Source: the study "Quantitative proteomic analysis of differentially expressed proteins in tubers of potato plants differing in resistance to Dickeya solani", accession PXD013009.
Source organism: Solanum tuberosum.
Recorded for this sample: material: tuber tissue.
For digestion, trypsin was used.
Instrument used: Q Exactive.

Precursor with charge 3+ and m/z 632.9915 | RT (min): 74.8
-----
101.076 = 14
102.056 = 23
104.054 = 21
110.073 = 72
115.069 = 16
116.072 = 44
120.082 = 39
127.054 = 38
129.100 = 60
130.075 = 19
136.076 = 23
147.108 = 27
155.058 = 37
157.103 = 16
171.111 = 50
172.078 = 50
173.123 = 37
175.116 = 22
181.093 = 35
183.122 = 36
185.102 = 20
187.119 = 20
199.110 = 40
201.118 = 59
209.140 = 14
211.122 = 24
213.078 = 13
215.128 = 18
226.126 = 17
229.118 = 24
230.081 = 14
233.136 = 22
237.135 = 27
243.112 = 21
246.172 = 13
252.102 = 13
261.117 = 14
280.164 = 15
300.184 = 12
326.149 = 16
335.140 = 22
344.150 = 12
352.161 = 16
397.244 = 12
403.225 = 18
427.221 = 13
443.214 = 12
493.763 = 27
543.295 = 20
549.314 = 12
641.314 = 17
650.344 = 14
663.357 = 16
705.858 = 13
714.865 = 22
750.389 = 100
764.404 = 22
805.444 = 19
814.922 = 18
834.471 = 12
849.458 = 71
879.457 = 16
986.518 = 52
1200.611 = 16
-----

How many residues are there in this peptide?
18 residues long.

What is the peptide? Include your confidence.
GNPTVEVDVHVSNGVFAR
Assignment confidence: 0.99

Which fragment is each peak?
175.116 -> y1; 549.314 -> y5; 663.357 -> y6; 750.389 -> y7; 849.458 -> y8; 986.518 -> y9; 493.763 -> y9^2; 543.295 -> y10^2; 1200.611 -> y11; 650.344 -> y12^2; 714.865 -> y13^2; 764.404 -> y14^2; 814.922 -> y15^2; 115.069 -> y2-17^2; 705.858 -> y13-18^2; 352.161 -> b4-18; 427.221 -> internal-PTVE; 443.214 -> internal-VEVD; 641.314 -> internal-PTVEVD; 102.056 -> imm. E; 110.073 -> imm. H; 120.082 -> imm. F

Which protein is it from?
phosphopyruvate hydratase (KY290_038217, A0ABQ7TXS6), residues 17 to 34; number of other genes with the same peptide: 2.

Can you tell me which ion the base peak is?
Ion y7 is the peak at m/z 750.389: the last 7 residues (SNGVFAR), charge 1+.